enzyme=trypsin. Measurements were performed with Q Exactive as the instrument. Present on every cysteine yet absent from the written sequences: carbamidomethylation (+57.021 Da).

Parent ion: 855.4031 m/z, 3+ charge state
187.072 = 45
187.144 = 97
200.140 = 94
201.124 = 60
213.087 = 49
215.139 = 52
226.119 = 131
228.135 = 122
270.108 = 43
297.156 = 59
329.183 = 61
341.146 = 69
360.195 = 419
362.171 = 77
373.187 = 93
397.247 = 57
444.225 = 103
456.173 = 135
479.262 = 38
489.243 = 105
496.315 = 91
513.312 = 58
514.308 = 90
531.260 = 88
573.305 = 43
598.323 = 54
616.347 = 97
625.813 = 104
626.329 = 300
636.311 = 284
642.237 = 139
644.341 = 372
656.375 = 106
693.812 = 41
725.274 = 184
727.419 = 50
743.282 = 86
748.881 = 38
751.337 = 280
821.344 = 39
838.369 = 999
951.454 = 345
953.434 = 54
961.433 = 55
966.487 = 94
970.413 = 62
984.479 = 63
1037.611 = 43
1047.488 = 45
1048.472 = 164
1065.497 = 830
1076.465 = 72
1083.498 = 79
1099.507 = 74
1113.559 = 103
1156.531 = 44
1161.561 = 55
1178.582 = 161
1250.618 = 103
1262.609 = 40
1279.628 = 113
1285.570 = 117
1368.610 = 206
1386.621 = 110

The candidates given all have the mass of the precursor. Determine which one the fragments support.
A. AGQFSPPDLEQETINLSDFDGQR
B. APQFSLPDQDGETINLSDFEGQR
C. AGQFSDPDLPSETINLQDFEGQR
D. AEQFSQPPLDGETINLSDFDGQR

B
Count of matched b and y ions: 1 for A, 18 for B, 4 for C and 2 for D.

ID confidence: confident
Fragment matches:
187.072: int(GE)
187.144: int(TI-CO)
200.140: int(IN-CO)
201.124: int(SL)
213.087: int(PD)
215.139: int(TI)
226.119: int(PQ)
228.135: int(IN)
297.156: b3
329.183: int(TIN)
341.146: int(PDQ)
360.195: y3
373.187: int(PQF)
444.225: b4
456.173: int(PDQD)
489.243: y4
531.260: b5
573.305: int(PQFSL)
616.347: a6
626.329: b6-H2O
636.311: y5
642.237: int(PDQDGE)
644.341: b6
751.337: y6
821.344: y7-NH3
838.369: y7
951.454: y8
984.479: b9
1047.488: y9-H2O
1048.472: y9-NH3
1065.497: y9
1099.507: b10
1156.531: b11
1161.561: y10-NH3
1178.582: y10
1262.609: y11-NH3
1279.628: y11
1285.570: b12
1368.610: b13-H2O
1386.621: b13